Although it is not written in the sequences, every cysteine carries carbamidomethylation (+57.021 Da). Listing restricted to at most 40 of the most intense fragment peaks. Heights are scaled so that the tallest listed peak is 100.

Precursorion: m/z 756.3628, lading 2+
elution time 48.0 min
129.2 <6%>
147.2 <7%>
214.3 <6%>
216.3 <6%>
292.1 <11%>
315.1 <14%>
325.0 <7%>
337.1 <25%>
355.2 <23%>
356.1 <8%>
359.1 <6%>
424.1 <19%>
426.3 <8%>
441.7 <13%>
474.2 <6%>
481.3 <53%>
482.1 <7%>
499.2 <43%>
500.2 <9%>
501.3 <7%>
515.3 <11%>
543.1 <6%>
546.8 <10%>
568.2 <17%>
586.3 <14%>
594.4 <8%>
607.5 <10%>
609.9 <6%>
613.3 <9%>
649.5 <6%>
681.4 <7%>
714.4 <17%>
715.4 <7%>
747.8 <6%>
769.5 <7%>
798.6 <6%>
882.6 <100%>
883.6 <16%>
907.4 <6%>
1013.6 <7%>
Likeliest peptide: (-17.03)-QVSGSGMPAGAAAEPAK, high, 99%
Modified residues: cyclisation to pyroglutamate on the N-terminus
Monoisotopic mass: 1510.7086 Da
Bonds covered: 8 of 16
Observed mass: 1510.711 Da
Labelled peaks:
129.2 <6%> y1-H2O
147.2 <7%> y1
214.3 <6%> unknown
216.3 <6%> unknown
292.1 <11%> unknown
315.1 <14%> y3
325.0 <7%> unknown
337.1 <25%> b4-H2O
355.2 <23%> b4
356.1 <8%> unknown
359.1 <6%> unknown
424.1 <19%> b5-H2O
426.3 <8%> y4-H2O
441.7 <13%> y10²⁺
474.2 <6%> unknown
481.3 <53%> b6-H2O
482.1 <7%> unknown
499.2 <43%> b6
500.2 <9%> b6 M+1
501.3 <7%> unknown
515.3 <11%> y5
543.1 <6%> unknown
546.8 <10%> unknown
568.2 <17%> unknown
586.3 <14%> y6
594.4 <8%> unknown
607.5 <10%> unknown
609.9 <6%> unknown
613.3 <9%> b7-NH3
649.5 <6%> unknown
681.4 <7%> unknown
714.4 <17%> y8
715.4 <7%> y8 M+1
747.8 <6%> unknown
769.5 <7%> unknown
798.6 <6%> unknown
882.6 <100%> y10
883.6 <16%> y10 M+1
907.4 <6%> unknown
1013.6 <7%> y11

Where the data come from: Sample origin: Methylorubrum extorquens PA1. Sample details: strain: PA1; material: bacterial cells. The protease used was trypsin. Recorded with HCD fragmentation (instrument: Orbitrap Fusion). Fragment tolerance: 0.5 m/z.